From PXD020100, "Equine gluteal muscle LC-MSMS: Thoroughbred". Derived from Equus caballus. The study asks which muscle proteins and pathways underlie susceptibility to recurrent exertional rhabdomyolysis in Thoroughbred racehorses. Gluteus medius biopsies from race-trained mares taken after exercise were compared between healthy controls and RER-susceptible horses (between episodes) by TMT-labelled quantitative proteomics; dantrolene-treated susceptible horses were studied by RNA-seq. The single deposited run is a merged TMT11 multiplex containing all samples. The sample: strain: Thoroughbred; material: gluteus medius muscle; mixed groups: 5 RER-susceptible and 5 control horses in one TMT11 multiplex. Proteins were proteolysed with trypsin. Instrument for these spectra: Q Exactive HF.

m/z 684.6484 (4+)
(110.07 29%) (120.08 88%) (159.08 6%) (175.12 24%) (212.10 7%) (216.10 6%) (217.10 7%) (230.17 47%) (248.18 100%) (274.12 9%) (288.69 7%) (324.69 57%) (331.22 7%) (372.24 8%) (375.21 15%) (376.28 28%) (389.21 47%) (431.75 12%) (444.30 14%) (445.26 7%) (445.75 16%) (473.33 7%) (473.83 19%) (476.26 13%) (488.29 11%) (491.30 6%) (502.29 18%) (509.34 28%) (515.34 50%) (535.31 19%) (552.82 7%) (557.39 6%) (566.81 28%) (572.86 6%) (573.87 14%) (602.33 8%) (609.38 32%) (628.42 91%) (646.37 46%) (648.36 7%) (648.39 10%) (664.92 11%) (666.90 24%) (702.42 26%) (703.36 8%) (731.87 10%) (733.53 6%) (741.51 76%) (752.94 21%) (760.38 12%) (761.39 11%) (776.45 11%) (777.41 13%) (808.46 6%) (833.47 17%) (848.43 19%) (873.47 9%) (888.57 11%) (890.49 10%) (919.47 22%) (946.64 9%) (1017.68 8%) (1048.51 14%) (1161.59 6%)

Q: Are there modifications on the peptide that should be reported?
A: Modified: yes (a TMT 6/10/11-plex tag on the N-terminus, a TMT 6/10/11-plex tag on K20 and a TMT 6/10/11-plex tag on K21).

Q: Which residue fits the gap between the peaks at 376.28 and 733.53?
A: A residue mass of 357.26, that of lysine (K) with a TMT 6/10/11-plex tag, matches the observed gap of 357.25.

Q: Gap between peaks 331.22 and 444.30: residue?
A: That is a gap of 113.08, so it matches leucine or isoleucine (L/I) (residue mass 113.08).

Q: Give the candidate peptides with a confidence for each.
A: (tmt)-TLALLFSGAQTADAEAGGVK(tmt)K(tmt)
Estimated confidence: very high
Competing matches: none in contention

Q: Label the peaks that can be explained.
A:
  376.28 y1
  733.53 y2
  946.64 y5
  473.83 y5^2
  1017.68 y6
  509.34 y6^2
  573.87 y7^2
  609.38 y8^2
  666.90 y9^2
  702.42 y10^2
  752.94 y11^2
  502.29 y11^3
  331.22 b1
  444.30 b2
  515.34 b3
  628.42 b4
  741.51 b5
  888.57 b6
  808.46 y12-NH3^2
  216.10 internal SGA
  120.08 imm. F
  230.17 tag ion

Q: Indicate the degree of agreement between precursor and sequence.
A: -7.0 ppm, based on a calculated m/z of 684.6532.

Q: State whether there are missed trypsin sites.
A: It contains 1, located after K20.

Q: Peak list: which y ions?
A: y1, y2, y5, y6, y7, y8, y9, y10 and y11.

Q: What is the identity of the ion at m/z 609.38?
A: Ion: y8^2. m/z: 609.38. Corresponds to the last 8 residues (AEAGGVKK), charge 2+.